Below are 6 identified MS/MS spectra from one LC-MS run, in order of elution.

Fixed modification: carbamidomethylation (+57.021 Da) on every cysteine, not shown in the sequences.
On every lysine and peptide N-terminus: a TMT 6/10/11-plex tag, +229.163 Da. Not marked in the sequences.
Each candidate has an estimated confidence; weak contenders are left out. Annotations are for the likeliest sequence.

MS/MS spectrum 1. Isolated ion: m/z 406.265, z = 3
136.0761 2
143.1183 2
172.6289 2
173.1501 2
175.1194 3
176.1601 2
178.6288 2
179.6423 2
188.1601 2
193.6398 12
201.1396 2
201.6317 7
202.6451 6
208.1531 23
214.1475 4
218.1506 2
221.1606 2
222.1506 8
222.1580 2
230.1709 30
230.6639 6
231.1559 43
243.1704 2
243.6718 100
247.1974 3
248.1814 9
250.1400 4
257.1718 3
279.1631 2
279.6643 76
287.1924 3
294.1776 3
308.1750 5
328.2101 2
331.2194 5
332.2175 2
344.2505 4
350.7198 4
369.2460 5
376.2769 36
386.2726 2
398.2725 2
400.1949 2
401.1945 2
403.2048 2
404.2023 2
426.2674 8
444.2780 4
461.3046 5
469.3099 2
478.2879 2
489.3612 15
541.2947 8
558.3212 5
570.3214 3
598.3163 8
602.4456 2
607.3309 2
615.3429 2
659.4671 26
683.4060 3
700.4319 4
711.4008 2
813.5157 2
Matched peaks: y1 +K = 376.28, y2 +I = 489.36, y3 +L = 602.45, y4 +G = 659.47, b1 +R = 386.27, b1(2+) = 193.64, b2(2+) +G = 222.15, b3 +N(deam) = 558.32, b3(2+) = 279.66, b4 +G = 615.34, b4(2+) = 308.18, b2-NH3 = 426.27, b3-NH3 = 541.29, b4-NH3 = 598.32, b5-NH3 = 711.40, intact tag = 230.17
Call: RGN(deam)GLIK, probability 0.98
PTMs: deamidation on N3 | Theoretical neutral mass: 1215.7705 Da | Protein's organism: Mus musculus

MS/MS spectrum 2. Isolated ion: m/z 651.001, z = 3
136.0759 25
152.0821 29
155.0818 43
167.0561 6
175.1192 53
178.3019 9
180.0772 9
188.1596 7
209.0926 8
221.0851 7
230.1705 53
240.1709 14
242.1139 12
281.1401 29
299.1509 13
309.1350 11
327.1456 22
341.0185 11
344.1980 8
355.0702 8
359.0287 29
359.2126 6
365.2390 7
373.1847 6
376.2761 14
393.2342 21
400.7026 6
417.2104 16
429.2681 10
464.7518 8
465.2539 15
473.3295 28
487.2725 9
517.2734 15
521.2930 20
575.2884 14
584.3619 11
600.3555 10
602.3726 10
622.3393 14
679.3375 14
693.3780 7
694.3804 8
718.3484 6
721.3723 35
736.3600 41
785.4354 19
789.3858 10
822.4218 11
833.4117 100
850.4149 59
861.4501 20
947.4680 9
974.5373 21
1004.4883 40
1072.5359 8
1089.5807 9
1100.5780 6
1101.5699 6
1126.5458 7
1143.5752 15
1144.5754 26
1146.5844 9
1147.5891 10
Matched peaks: y1 +R = 175.12, y6 = 679.34, y7 +G = 736.36, y8 +P = 833.41, y8(2+) = 417.21, y11 +PGI = 1100.58, b1 +Y = 393.23, b2 +Q = 521.29, b4 +EA = 721.37, b5 +E = 850.41, b6 +P = 947.47, b7 +G = 1004.49, y3-NH3 = 373.18, y7-H2O = 718.35, a1 = 365.24, a3 = 622.34, a4 = 693.38, a5 = 822.42, internal-PG = 155.08, internal-PGS = 242.11, Y immonium = 136.08, intact tag = 230.17, a4+i = 694.38
Call: YQEAEPGIPGSTTSQR picked at isotope +1, probability 0.99
PTMs: only the fixed ones | Theoretical neutral mass: 1948.9693 Da | Protein's organism: Mus musculus

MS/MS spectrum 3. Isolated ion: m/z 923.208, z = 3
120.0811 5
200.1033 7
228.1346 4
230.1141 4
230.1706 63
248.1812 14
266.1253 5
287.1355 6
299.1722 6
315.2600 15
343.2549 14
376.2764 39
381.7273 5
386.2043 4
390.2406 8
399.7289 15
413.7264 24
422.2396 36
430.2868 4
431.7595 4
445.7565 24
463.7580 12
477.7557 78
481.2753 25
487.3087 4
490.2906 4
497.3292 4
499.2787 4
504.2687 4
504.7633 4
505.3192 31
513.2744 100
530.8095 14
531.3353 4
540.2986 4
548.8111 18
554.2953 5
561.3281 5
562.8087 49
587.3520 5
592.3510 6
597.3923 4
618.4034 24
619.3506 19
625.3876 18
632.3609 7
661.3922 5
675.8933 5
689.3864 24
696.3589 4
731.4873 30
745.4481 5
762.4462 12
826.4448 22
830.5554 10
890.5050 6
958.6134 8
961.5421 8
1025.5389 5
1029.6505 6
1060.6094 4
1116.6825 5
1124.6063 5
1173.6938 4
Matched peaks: y1 +K = 376.28, y2 +E = 505.32, y3 +L = 618.40, y4 +L = 731.49, y5 +V = 830.56, y6 +Q = 958.61, y7 +A = 1029.65, y8 +S = 1116.68, b1 +I = 343.25, b2 +M(ox) = 490.29, b3 +A = 561.33, b4 +Q = 689.39, b5 +H = 826.44, b5(2+) = 413.73, b6(2+) +Q = 477.76, b7 +A = 1025.54, b7(2+) = 513.27, b8 +V = 1124.61, b8(2+) = 562.81, b9(2+) +L = 619.35, b10(2+) +L = 675.89, y2-H2O = 487.31, b3-CH4SO = 497.33, b4-CH4SO = 625.39, b5-CH4SO = 762.45, b6-CH4SO = 890.51, b7-CH4SO = 961.54, b7-H2O(2+) = 504.27, b7-NH3(2+) = 504.76, b8-CH4SO = 1060.61, b8-NH3(2+) = 554.30, b9-CH4SO = 1173.69, a1 = 315.26, a4 = 661.39, internal-AQ = 200.10, internal-QV = 228.13, internal-TQ = 230.11, internal-QH = 266.13, internal-QSA = 287.14, internal-QAV = 299.17, internal-SAQV = 386.20, intact tag = 230.17
Call: IM(ox)AQHQAVLLATQSAQVLLEK picked at isotope +1, probability 0.99
PTMs: oxidation on M2 | Theoretical neutral mass: 2765.5879 Da | Protein's organism: Mus musculus

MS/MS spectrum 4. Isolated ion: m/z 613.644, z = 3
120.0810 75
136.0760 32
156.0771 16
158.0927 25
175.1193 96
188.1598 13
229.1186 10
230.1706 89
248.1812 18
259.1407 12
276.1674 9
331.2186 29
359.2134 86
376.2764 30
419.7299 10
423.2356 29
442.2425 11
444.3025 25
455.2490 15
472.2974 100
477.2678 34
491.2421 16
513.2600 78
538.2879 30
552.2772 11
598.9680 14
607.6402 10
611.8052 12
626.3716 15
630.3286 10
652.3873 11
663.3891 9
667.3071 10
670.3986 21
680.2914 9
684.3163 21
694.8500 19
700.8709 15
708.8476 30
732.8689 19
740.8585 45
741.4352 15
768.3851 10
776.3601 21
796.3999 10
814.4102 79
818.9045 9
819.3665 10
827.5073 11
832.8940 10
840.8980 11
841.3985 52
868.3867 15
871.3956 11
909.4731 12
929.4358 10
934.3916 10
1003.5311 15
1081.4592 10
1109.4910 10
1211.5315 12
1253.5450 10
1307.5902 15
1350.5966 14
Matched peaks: y1 +R = 175.12, y2 +T = 276.17, y3 +F = 423.24, y4 +E = 552.28, y6 +YV = 814.41, y11(2+) = 684.32, y12(2+) +L = 740.86, b1 +E = 359.21, b2 +L = 472.30, b4 +PT = 670.40, b5 +A = 741.44, y1-NH3 = 158.09, y2-NH3 = 259.14, y6-H2O = 796.40, y7-NH3 = 934.39, y8-NH3 = 1081.46, y10-NH3 = 1253.55, y11-NH3 = 1350.60, b4-H2O = 652.39, a1 = 331.22, a2 = 444.30, parent-H2O(3+) = 607.64, internal-VE = 229.12, F immonium = 120.08, Y immonium = 136.08, intact tag = 230.17
Call: ELPTAFDYVEFTR and a sodium ion in place of a proton (+21.982 Da), position not fixed by the fragments, probability 0.90
Protein's organism: Mus musculus

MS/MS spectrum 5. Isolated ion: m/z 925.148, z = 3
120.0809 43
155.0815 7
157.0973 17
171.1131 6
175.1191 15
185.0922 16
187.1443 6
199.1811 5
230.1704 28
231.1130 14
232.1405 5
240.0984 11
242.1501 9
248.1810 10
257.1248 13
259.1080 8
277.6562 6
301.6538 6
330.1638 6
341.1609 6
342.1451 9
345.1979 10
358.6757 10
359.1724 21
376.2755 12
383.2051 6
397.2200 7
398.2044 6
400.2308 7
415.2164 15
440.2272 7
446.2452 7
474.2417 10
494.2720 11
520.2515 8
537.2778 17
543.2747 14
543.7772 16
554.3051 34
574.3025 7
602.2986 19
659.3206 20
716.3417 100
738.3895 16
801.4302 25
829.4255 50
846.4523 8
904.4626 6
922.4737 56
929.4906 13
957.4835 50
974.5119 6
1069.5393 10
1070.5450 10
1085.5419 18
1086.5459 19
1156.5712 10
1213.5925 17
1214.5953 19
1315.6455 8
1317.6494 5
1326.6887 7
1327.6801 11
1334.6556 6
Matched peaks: y1 +R = 175.12, y2 +G = 232.14, y4 +PA = 400.23, y6 +PG = 554.31, y6(2+) = 277.66, y8 +PS = 738.39, y10 +PS = 922.47, y11 +F = 1069.54, y12 +S = 1156.57, y13 +G = 1213.59, y14 +L = 1326.69, b1 +D = 345.20, b2 +E = 474.24, b3 +Q = 602.30, b4 +G = 659.32, b5 +G = 716.34, b6 +L = 829.43, b7 +Q = 957.48, b8 +Q = 1085.54, y4-NH3 = 383.21, y5-NH3 = 440.23, y6-NH3 = 537.28, y10-H2O = 904.46, b10-H2O = 1315.65, a2 = 446.25, a3 = 574.30, a6 = 801.43, a7 = 929.49, internal-PG = 155.08, internal-PS-CO = 157.10, internal-GL = 171.11, internal-PS = 185.09, internal-LQ = 242.15, internal-QQ = 257.12, F immonium = 120.08, intact tag = 230.17, y11+i = 1070.55, b8+i = 1086.55, y13+i = 1214.60
Call: DEQGGLQQFTLLGSFPSPSPGPAGR picked at isotope +1, probability 0.99
PTMs: only the fixed ones | Theoretical neutral mass: 2771.4081 Da | Protein's organism: Mus musculus

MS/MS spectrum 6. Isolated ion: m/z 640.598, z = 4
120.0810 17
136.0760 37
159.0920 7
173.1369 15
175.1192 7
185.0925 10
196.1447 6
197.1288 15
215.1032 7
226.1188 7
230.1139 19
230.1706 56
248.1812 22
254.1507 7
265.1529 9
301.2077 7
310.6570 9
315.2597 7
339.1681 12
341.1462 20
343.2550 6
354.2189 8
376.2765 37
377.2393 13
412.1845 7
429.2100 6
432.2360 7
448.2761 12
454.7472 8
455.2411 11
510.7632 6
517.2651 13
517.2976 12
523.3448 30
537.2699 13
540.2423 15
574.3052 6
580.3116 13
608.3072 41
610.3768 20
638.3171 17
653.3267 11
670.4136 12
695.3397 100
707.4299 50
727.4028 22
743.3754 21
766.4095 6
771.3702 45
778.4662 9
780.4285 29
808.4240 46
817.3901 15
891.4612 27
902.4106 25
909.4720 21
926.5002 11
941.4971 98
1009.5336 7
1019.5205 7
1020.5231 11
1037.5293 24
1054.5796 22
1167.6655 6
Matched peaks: y1 +K = 376.28, y2 +F = 523.34, y3 +S = 610.38, y4 +P = 707.43, y4(2+) = 354.22, y5 +A = 778.47, b1 +A = 301.21, b2 +F = 448.28, b3 +C = 608.31, b4 +Y = 771.37, b5 +M = 902.41, a3 = 580.31, a4 = 743.38, internal-PAG = 226.12, internal-PAGD = 341.15, internal-PAGDA = 412.18, internal-PAGDAQ = 540.24, F immonium = 120.08, Y immonium = 136.08, intact tag = 230.17
Call: AFCYMPAGDAQLLLAPSFK picked at isotope +1, probability 0.99
PTMs: only the fixed ones | Theoretical neutral mass: 2557.3479 Da | Protein's organism: Mus musculus

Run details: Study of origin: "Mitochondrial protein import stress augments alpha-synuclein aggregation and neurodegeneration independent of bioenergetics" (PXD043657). organism=Mus musculus. Sample conditions: material: spinal cord, Triton X-100 insoluble fraction; extract: 0.5% Triton X-100 insoluble fraction. Protein digestion was performed with trypsin. For these measurements the instrument was Orbitrap Fusion Lumos.